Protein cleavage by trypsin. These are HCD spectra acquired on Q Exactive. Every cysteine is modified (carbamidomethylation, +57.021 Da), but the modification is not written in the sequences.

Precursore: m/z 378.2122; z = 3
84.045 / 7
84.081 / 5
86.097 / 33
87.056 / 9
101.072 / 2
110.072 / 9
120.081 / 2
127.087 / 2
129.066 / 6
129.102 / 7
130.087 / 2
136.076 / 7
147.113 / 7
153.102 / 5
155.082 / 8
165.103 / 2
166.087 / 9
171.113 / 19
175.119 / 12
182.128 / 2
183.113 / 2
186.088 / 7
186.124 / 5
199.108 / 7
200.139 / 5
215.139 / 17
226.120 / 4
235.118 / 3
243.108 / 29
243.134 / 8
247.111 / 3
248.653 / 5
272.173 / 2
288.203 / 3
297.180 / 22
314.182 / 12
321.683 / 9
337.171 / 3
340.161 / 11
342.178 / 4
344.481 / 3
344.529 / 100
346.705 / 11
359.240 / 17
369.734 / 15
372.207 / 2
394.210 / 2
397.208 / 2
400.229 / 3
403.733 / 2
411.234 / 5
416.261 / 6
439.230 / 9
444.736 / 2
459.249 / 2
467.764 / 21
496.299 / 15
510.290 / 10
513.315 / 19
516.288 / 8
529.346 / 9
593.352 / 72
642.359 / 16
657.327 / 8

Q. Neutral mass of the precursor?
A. With 1.00728 as the proton mass, (m/z − 1.00728) × 3 = 1131.615 Da.

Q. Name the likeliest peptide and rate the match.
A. TPGANVPHALR, very high

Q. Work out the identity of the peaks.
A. 86.097 imm. L/I, 87.056 imm. N, 110.072 imm. H, 171.113 a2, 175.119 y1, 199.108 b2, 226.120 internal PGA, 243.108 internal GAN, 248.653 y4++, 288.203 y2, 297.180 y5++, 340.161 internal PGAN, 342.178 internal GANV, 344.529 y10+++, 359.240 y3, 372.207 parent-H2O+++, 403.733 y7++, 439.230 internal PGANV, 459.249 y9-NH3++, 467.764 y9++, 496.299 y4, 516.288 y10++, 593.352 y5